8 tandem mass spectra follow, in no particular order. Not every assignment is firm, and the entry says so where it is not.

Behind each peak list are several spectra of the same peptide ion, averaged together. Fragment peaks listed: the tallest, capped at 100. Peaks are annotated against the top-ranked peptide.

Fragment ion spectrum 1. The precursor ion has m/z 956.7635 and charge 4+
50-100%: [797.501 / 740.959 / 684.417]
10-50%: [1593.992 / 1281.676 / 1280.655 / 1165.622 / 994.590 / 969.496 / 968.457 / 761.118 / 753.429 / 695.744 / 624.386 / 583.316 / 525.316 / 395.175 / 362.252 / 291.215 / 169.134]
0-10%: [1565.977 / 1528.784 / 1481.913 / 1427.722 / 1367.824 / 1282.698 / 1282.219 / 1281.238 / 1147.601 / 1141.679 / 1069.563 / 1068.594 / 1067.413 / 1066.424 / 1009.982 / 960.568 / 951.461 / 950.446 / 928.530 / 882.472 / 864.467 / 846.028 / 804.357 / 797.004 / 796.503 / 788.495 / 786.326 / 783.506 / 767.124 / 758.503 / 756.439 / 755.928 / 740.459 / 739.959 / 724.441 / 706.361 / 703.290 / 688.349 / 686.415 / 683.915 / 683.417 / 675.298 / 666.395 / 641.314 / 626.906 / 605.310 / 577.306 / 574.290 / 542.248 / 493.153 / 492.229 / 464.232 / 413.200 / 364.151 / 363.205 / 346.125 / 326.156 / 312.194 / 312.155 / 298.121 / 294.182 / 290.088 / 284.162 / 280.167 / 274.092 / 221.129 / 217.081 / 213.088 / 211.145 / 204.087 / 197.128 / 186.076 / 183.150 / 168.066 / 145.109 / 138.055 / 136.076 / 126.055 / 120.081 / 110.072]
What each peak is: y1+ +K[+144.1021] (291.215); y2+ +A (362.252); y3+ +Y (525.316); y4+ +V (624.386); y5+ +E (753.429); y6+ +E (882.472); y7+ +S (969.496); y9+ +PV (1165.622); y9++ (583.316); y10+ +D (1280.655); y11+ +F (1427.722); b4+ (758.503); b9++ (626.906); b10+ +D (1367.824); b10++ (684.417); b11++ +L (740.959); b12+ +L (1593.992); b12++ (797.501); b13++ +P (846.028); y6-H2O+ (864.467); b12-H2O++ (788.495); b21-H3PO4++ (1281.238); internal PV-CO (169.134); internal LP-CO (183.150); internal PV (197.128); internal LP (211.145); internal DP (213.088); internal SE (217.081); internal PVS (284.162); internal PLT-H2O (294.182); internal DPV (312.155); internal PLT (312.194); internal PPM (326.156); internal SEE (346.125); internal TFD (364.151); internal PVSE (413.200); internal PPMS[+79.9663] (493.153); internal PVSEE (542.248); internal PLTFD (574.290); internal PVSEEV (641.314); internal PPMS[+79.9663]PL (703.290); immonium F (120.081); immonium Y (136.076); tag ion (145.109); y10+ iso1 (1281.676); y10+ iso2 (1282.698)
Possible identities:
- [+144.1021]-LIK[+144.1021]DRPAAVDLLPPMS[+79.9663]PLTFDPVSEEVYAK[+144.1021] 98%
Theoretical neutral mass: 3823.0248 Da
Matched intensity: 67%

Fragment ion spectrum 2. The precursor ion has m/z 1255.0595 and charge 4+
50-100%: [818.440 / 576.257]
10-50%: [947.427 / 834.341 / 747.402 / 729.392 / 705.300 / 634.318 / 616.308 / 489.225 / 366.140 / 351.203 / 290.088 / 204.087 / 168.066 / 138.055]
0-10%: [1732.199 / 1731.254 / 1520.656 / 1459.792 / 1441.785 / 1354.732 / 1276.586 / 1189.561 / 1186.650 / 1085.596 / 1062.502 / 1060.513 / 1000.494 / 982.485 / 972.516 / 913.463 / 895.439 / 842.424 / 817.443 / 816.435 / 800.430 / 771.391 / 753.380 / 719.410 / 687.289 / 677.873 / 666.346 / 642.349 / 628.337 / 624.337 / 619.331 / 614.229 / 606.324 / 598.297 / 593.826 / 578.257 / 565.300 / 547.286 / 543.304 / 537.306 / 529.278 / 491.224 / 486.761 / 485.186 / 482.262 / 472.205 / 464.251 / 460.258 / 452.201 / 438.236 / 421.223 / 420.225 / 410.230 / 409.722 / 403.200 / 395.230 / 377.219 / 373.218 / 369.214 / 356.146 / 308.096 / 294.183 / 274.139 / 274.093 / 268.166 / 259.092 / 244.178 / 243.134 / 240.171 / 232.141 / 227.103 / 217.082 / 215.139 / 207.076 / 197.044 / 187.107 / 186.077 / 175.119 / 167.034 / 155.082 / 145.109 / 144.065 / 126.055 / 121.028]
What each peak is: y1+ +R (175.119); y2+ +G (232.141); y4+ +PC[+57.0215] (489.225); y5+ +S (576.257); y6+ +E (705.300); y7+ +E (834.341); y8+ +L (947.427); y9+ +I (1060.513); y10+ +E (1189.561); y11+ +S (1276.586); y13+ +DE (1520.656); b1+ +[+144.1021]-V (244.178); b2+ +E (373.218); b3+ +S (460.258); b4+ +S (547.286); b5+ +S (634.318); b6+ +L (747.402); b7+ +A (818.440); b9+ +PG (972.516); b10+ +L (1085.596); b11+ +T (1186.650); b14+ +SVS (1459.792); y6-H2O+ (687.289); b4-H2O+ (529.278); b5-H2O+ (616.308); b6-H2O+ (729.392); b7-H2O+ (800.430); b13-H2O+ (1354.732); b14-H2O+ (1441.785); a5+ (606.324); a6+ (719.410); internal PG (155.082); internal SV (187.107); internal LT (215.139); internal ES (217.082); internal PE (227.103); internal EI (243.134); internal EE (259.092); internal PGL (268.166); internal SVS (274.139); internal PPV (294.183); internal PEE (356.146); internal SLAP (369.214); internal PPVT (395.230); internal PPVTS (482.262); internal PEEE (485.186); internal PEEEE (614.229); tag ion (145.109)
Possible identities:
- [+144.1021]-VESSSLAPGLTSVSPPVTSTTSAAS[+79.9663]PEEEEESEDESEILEESPC[+57.0215]GR 40%
- [+144.1021]-VESSSLAPGLTSVSPPVTSTTSAASPEEEEES[+79.9663]EDESEILEESPC[+57.0215]GR 15%
- [+144.1021]-VESSSLAPGLTS[+79.9663]VSPPVTSTTSAASPEEEEESEDESEILEESPC[+57.0215]GR 10%
- [+144.1021]-VESSSLAPGLTSVSPPVTS[+79.9663]TTSAASPEEEEESEDESEILEESPC[+57.0215]GR 10%

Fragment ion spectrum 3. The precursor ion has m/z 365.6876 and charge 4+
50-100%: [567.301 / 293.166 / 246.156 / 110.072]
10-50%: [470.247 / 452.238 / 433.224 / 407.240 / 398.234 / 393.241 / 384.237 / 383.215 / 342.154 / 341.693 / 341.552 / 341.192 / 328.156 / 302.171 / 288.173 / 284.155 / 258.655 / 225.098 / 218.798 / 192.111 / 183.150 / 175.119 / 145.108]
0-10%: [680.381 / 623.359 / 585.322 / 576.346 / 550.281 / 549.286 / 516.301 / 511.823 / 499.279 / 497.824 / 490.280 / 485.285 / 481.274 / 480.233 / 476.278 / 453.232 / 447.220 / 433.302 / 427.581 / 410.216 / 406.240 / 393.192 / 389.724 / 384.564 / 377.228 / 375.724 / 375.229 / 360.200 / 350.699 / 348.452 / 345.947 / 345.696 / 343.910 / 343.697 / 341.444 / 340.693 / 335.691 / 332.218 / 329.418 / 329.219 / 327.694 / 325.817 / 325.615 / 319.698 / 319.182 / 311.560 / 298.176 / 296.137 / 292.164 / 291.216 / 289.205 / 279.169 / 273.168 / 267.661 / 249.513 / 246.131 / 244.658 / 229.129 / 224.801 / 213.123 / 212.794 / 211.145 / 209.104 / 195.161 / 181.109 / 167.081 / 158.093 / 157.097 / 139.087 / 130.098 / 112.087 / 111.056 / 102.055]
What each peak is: y1+ +R (175.119); y2+ +A (246.156); y3+ +H (383.215); y3++ (192.111); y4+ +S (470.247); y5+ +P (567.301); y5++ (284.155); y6+ +L (680.381); y6++ (340.693); b1+ +[+144.1021]-Q (273.168); b2+ +S (360.200); b3+ +R (516.301); b3++ (258.655); b4++ +S[+79.9663] (342.154); b6++ +PL (447.220); y1-NH3+ (158.093); y2-NH3+ (229.129); y4-H2O+ (452.238); y5-H2O+ (549.286); b3-NH3+ (499.279); b4-H3PO4+ (585.322); b4-H3PO4++ (293.166); b5-H3PO4++ (341.693); b6-H3PO4++ (398.234); b8-H3PO4++ (490.280); prec-H3PO4++++ (341.192); internal HA-CO (181.109); internal PL-CO (183.150); internal HA (209.104); internal PL (211.145); internal SH (225.098); internal SHA (296.137); internal LPS (298.176); internal PSHA (393.192); immonium H (110.072); immonium R-NH3 (112.087); tag ion (145.108); prec-H3PO4++++ iso1 (341.444)
Possible identities:
- [+144.1021]-QSRS[+79.9663]PLPSHAR 99%
Theoretical neutral mass: 1458.7215 Da
Matched intensity: 63%

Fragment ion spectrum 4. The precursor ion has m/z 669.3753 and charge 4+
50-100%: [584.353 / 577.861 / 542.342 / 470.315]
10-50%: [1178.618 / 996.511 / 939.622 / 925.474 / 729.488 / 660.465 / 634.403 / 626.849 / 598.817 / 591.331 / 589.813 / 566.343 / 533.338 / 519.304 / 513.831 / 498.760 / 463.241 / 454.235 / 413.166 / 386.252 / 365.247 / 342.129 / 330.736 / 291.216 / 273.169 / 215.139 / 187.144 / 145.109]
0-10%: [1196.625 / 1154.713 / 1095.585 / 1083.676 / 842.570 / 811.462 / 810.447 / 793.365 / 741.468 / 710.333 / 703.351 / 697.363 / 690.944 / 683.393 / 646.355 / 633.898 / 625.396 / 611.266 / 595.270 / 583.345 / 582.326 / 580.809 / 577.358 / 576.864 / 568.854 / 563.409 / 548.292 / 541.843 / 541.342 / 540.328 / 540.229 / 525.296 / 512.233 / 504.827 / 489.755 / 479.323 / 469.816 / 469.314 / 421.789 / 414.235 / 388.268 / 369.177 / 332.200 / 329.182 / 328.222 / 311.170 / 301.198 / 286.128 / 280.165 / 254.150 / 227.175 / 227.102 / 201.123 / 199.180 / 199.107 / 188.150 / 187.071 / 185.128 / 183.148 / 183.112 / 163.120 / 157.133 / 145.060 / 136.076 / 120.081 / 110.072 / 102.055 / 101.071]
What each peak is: y1+ +K[+144.1021] (291.216); y2+ +K[+144.1021] (563.409); y3+ +P (660.465); y3++ (330.736); y4++ +S[+79.9663] (414.235); y6++ +PL (519.304); y8++ +GS (591.331); y9++ +A (626.849); y10++ +L (683.393); b1+ +[+144.1021]-Q (273.169); b2+ +I (386.252); b4+ +PT (584.353); b6+ +PE (810.447); b7+ +D (925.474); b8+ +A (996.511); b9+ +V (1095.585); b10+ +T (1196.625); y4-H3PO4+ (729.488); y4-H3PO4++ (365.247); y5-H3PO4+ (842.570); y5-H3PO4++ (421.789); y6-H3PO4+ (939.622); y6-H3PO4++ (470.315); y7-H3PO4++ (513.831); y8-H3PO4+ (1083.676); y8-H3PO4++ (542.342); y8-H2O++ (582.326); y9-H3PO4+ (1154.713); y9-H3PO4++ (577.861); y10-H3PO4++ (634.403); y11-H3PO4++ (690.944); y12-H3PO4++ (741.468); b4-H2O+ (566.343); b10-H2O+ (1178.618); internal GS (145.060); internal LA-CO (157.133); internal VT-H2O (183.112); internal LA (185.128); internal DA (187.071); internal TI-CO (187.144); internal PT (199.107); internal IL-CO (199.180); internal VT (201.123); internal TI (215.139); internal PE (227.102); internal IL (227.175); internal TIL (328.222); internal LAGS (329.182); internal PED (342.129); internal PEDA (413.166); internal PEDAV (512.233); internal PTPED (540.229); internal PTPEDA (611.266); immonium Q (101.071); immonium E (102.055); tag ion (145.109); internal TI-CO iso1 (188.150); b6+ iso1 (811.462)
Possible identities:
- [+144.1021]-QIPTPEDAVTILAGSPLS[+79.9663]PK[+144.1021]K[+144.1021] 99%
Theoretical neutral mass: 2673.4720 Da
Matched intensity: 76%

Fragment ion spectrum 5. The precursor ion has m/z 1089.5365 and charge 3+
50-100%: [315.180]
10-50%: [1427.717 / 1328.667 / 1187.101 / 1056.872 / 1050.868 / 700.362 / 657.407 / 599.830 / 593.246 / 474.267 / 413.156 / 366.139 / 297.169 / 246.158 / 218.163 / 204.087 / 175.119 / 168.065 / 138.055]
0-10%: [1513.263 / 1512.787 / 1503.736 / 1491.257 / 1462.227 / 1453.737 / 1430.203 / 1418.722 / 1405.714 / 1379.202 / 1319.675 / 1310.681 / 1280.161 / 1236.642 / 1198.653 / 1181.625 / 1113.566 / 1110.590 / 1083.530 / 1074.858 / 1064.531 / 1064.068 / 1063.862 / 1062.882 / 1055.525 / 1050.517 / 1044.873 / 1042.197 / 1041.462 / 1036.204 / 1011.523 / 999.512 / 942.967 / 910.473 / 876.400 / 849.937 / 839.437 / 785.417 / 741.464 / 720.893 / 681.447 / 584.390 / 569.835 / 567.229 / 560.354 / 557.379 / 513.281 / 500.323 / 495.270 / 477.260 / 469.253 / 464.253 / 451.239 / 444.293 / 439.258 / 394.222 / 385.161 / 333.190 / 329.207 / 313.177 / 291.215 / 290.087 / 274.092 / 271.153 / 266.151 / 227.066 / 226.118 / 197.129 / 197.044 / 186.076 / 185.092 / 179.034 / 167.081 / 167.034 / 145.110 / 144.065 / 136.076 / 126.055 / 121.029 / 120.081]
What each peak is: y1+ +R (175.119); y4+ +AVE (474.267); y6+ +PE (700.362); y8++ +AR (464.253); y11+ +AVT (1198.653); y11++ (599.830); y13++ +LE (720.893); y14++ +E (785.417); y15++ +E (849.937); y17++ +GE (942.967); y18++ +L (999.512); y20++ +VE (1113.566); y21++ +F (1187.101); y22++ +V (1236.642); y23++ +S (1280.161); y24++ +P (1328.667); y25++ +T (1379.202); y26++ +P (1427.717); b1+ +[+144.1021]-T (246.158); b2+ +S[+79.9663] (413.156); y7-NH3+ (839.437); y8-NH3+ (910.473); y9-NH3+ (1011.523); y10-NH3+ (1110.590); y11-NH3+ (1181.625); y12-NH3+ (1310.681); y19-NH3++ (1055.525); y24-H2O++ (1319.675); y26-H2O++ (1418.722); y27-H3PO4++ (1462.227); b2-H3PO4+ (315.180); b4-H3PO4+ (513.281); b4-H2O+ (593.246); b7-H2O+ (876.400); a1+ (218.163); a2+ (385.161); prec-H3PO4+++ (1056.872); prec-H2O+++ (1083.530); internal PS-H2O (167.081); internal PS (185.092); immonium F (120.081); tag ion (145.110)
Possible identities:
- [+144.1021]-TS[+79.9663]PTPSVFVELGEEELEAVTARPEAVER 98%
Theoretical neutral mass: 3265.5877 Da
Matched intensity: 56%

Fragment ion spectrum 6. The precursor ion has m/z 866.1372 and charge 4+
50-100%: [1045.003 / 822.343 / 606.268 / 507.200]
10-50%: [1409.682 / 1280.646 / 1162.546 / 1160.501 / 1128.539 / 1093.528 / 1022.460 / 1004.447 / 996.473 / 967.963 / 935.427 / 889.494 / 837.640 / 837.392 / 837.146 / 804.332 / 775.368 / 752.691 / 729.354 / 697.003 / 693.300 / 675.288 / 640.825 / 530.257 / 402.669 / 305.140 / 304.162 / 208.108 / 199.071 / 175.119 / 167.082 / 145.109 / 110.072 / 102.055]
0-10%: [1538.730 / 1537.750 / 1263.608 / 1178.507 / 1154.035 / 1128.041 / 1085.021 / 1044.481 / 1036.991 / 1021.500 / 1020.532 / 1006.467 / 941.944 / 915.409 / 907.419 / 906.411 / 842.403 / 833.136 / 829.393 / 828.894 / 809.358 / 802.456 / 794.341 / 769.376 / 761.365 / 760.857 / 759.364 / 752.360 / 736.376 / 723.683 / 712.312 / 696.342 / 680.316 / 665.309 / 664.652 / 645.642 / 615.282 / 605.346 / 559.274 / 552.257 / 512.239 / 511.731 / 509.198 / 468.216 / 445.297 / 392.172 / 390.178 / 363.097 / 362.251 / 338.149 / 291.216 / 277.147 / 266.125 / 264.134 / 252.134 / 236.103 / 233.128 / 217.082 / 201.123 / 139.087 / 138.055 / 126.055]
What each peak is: y1+ +R (175.119); y2+ +E (304.162); y4+ +PE (530.257); y5+ +K[+144.1021] (802.456); y6+ +S (889.494); y7+ +M (1020.532); y9+ +PY (1280.646); y9++ (640.825); y10+ +E (1409.682); y11+ +Q (1537.750); y11++ (769.376); y14++ +PYH (967.963); y14+++ (645.642); y15++ +G (996.473); y15+++ (664.652); y16++ +P (1045.003); y16+++ (697.003); y17++ +P (1093.528); y17+++ (729.354); b1+ +[+144.1021]-C[+57.0215] (305.140); b2+ +S (392.172); b3+ +D (507.200); b4+ +V (606.268); b5+ +S (693.300); b6+ +E (822.343); b7+ +L (935.427); b8+ +S (1022.460); y4-H2O+ (512.239); y9-NH3+ (1263.608); y10-H2O++ (696.342); y11-NH3++ (760.857); y12-H2O++ (828.894); y12-NH3++ (829.393); y17-NH3++ (1085.021); y18-H3PO4++ (1128.041); b5-H2O+ (675.288); b6-H2O+ (804.332); b8-H2O+ (1004.447); b10-H3PO4+ (1178.507); a1+ (277.147); a5+ (665.309); a6+ (794.341); internal SE-H2O (199.071); internal LS (201.123); internal SE (217.082); internal PPG (252.134); internal HQ (266.125); internal PGPYH (552.257); internal PGPYHQ (680.316); immonium E (102.055); immonium H (110.072); tag ion (145.109); y11-NH3++ iso1 (761.365); y18-H3PO4++ iso1 (1128.539); y11+ iso1 (1538.730)
Possible identities:
- [+144.1021]-C[+57.0215]SDVSELSSS[+79.9663]PPGPYHQEPYMSK[+144.1021]PEER 95%
Theoretical neutral mass: 3460.5196 Da
Matched intensity: 70%

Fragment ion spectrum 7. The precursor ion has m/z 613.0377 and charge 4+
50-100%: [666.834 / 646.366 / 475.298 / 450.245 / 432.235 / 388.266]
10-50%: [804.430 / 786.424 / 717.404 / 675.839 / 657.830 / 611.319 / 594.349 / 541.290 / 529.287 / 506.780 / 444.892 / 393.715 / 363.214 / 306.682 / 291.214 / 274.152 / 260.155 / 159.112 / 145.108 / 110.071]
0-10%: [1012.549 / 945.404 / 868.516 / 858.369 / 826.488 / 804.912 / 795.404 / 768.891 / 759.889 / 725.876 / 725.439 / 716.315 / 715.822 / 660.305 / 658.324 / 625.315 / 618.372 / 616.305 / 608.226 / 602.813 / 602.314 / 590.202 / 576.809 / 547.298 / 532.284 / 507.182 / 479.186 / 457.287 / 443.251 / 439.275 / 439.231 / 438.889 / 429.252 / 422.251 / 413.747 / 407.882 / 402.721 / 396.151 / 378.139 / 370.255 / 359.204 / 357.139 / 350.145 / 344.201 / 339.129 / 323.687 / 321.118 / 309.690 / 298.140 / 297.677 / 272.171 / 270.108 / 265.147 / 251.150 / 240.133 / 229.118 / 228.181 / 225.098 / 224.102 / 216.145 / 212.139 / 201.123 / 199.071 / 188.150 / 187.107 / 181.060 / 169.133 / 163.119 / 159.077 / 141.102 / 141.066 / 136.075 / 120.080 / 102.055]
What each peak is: y1+ +K[+144.1021] (291.214); y2+ +P (388.266); y3+ +S (475.298); y4++ +H (306.682); y5+ +L (725.439); y6+ +T (826.488); y6++ (413.747); y8+ +GE (1012.549); y8++ (506.780); b1+ +[+144.1021]-A (216.145); b2+ +F (363.214); b3+ +S (450.245); b4+ +P (547.298); b5+ +V (646.366); b6+ +A (717.404); b7+ +S (804.430); y2-H2O+ (370.255); y3-H2O+ (457.287); y4-H2O+ (594.349); y4-H2O++ (297.677); y9-H3PO4++ (541.290); y10-H3PO4++ (576.809); y11-H3PO4++ (660.305); b3-H2O+ (432.235); b4-H2O+ (529.287); b7-H2O+ (786.424); a1+ (188.150); a3+ (422.251); a5+ (618.372); internal AS-H2O (141.066); internal AS (159.077); internal SV-CO (159.112); internal SV (187.107); internal VE-CO (201.123); internal HS (225.098); internal VE (229.118); internal LH (251.150); internal TLHS (439.231); immonium E (102.055); immonium H (110.071); immonium F (120.080); tag ion (145.108)
Possible identities:
- [+144.1021]-AFSPVASVES[+79.9663]AS[+79.9663]GETLHSPK[+144.1021] 95%
Theoretical neutral mass: 2448.1219 Da
Matched intensity: 63%

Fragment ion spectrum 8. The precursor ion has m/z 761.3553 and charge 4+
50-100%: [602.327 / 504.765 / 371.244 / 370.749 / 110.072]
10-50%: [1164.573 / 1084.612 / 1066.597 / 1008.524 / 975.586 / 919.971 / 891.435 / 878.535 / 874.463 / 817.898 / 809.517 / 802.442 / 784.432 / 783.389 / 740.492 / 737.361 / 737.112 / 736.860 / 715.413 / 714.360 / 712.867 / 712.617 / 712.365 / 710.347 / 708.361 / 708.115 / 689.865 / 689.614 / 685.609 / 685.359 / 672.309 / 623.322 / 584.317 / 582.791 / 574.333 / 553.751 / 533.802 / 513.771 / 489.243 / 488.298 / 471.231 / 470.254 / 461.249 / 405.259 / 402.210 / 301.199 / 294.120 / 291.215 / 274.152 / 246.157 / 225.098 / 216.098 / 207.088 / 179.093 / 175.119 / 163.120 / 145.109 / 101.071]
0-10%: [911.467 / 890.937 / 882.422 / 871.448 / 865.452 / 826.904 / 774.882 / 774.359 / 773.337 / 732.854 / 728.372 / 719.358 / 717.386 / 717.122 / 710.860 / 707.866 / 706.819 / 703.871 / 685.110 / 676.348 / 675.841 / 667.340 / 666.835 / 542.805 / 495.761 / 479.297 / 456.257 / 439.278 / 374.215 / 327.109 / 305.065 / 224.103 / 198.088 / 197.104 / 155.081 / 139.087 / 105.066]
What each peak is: y1+ +R (175.119); y3+ +PV (371.244); y5+ +PK[+144.1021] (740.492); y5++ (370.749); y8+ +PC[+57.0215]S[+79.9663] (1164.573); y8++ (582.791); b1+ +[+144.1021]-E (274.152); b3+ +GA (402.210); b4+ +S (489.243); b5+ +L (602.327); b6+ +L (715.413); b7+ +S (802.442); b8++ +H (470.254); b9++ +S[+79.9663] (553.751); y6-H3PO4+ (809.517); y6-H3PO4++ (405.259); y8-H3PO4+ (1066.597); y8-H3PO4++ (533.802); y15-H3PO4++ (871.448); y16-H3PO4++ (919.971); b4-H2O+ (471.231); b5-H2O+ (584.317); b7-H2O+ (784.432); b8-H2O++ (461.249); b9-H3PO4+ (1008.524); b9-H3PO4++ (504.765); b12-H2O++ (672.309); b13-H3PO4++ (675.841); b14-H3PO4++ (719.358); b15-H3PO4++ (783.389); b16-H3PO4++ (826.904); b17-H3PO4++ (890.937); a1+ (246.157); a3+ (374.215); a5+ (574.333); prec-H3PO4++++ (736.860); internal PG (155.081); internal SH-CO (197.104); internal SQ-H2O (198.088); internal SH-H2O (207.088); internal SQ (216.098); internal SH (225.098); internal HS[+79.9663] (305.065); immonium Q (101.071); immonium H (110.072); tag ion (145.109); b13-H3PO4++ iso1 (676.348); prec-H3PO4++++ iso1 (737.112); prec-H3PO4++++ iso2 (737.361); b17-H3PO4++ iso1 (891.435)
Possible identities:
- [+144.1021]-EGASLLSHS[+79.9663]PGTSSQSQPC[+57.0215]S[+79.9663]PK[+144.1021]PVR 90%
Theoretical neutral mass: 3041.3923 Da
Matched intensity: 67%

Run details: The material is from Mus musculus. The method of fragmentation was HCD.